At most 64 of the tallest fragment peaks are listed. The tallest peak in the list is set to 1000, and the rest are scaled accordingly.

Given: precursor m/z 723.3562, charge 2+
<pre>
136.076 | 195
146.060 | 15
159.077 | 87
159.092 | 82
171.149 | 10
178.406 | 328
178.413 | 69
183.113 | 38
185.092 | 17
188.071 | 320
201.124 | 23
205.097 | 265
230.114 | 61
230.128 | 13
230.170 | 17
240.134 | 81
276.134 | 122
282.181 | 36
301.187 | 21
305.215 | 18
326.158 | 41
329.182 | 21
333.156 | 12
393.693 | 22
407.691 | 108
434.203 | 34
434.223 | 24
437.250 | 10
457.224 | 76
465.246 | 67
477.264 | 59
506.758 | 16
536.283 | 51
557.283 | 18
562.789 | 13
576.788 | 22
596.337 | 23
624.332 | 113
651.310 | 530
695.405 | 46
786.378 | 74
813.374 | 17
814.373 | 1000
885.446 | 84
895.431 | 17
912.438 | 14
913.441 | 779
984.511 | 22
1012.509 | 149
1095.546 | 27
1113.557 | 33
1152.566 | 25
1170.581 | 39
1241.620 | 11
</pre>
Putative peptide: (tmtpro)-C(cam)ADYVVTGAW (prob. 0.99)
Modifications: a TMTpro tag on the N-terminus and carbamidomethylation on C1 | Share of listed intensity explained: 72% | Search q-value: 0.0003 | Precursor neutral mass: 1444.698 Da | Cleavage: one end was not made by the enzyme | Stretches of unproven order: none
Peak identities:
<pre>
136.076 | 195 imm(Y)
146.060 | 15 unknown
159.077 | 87 int. TG
159.092 | 82 imm(W)
171.149 | 10 unknown
178.406 | 328 unknown
178.413 | 69 unknown
183.113 | 38 int. VT-H2O
185.092 | 17 unknown
188.071 | 320 unknown
201.124 | 23 int. VT
205.097 | 265 y1
230.114 | 61 int. TGA
230.128 | 13 unknown
230.170 | 17 unknown
240.134 | 81 unknown
276.134 | 122 y2
282.181 | 36 unknown
301.187 | 21 unknown
305.215 | 18 intact tag
326.158 | 41 unknown
329.182 | 21 int. VTGA
333.156 | 12 y3
393.693 | 22 unknown
407.691 | 108 unknown
434.203 | 34 y4
434.223 | 24 unknown
437.250 | 10 a1
457.224 | 76 unknown
465.246 | 67 b1
477.264 | 59 unknown
506.758 | 16 unknown
536.283 | 51 b2
557.283 | 18 unknown
562.789 | 13 unknown
576.788 | 22 unknown
596.337 | 23 unknown
624.332 | 113 unknown
651.310 | 530 b3
695.405 | 46 unknown
786.378 | 74 a4
813.374 | 17 unknown
814.373 | 1000 b4
885.446 | 84 a5
895.431 | 17 b5-H2O
912.438 | 14 unknown
913.441 | 779 b5
984.511 | 22 a6
1012.509 | 149 b6
1095.546 | 27 b7-H2O
1113.557 | 33 b7
1152.566 | 25 b8-H2O
1170.581 | 39 b8
1241.620 | 11 b9
</pre>

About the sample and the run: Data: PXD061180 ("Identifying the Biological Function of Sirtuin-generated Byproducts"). The sample under study is from Homo sapiens. The sample: strain: HCT116; material: cell lysate; extract: soluble fraction after 48-58 °C heat gradient; multiplexed treatments: water control, O-acetyl-ADP-ribose, ADP-ribose, nicotinamide, NAD, AMP (1 mM each). Protease: trypsin. MS instrument: Orbitrap Fusion Lumos | fragmentation: HCD.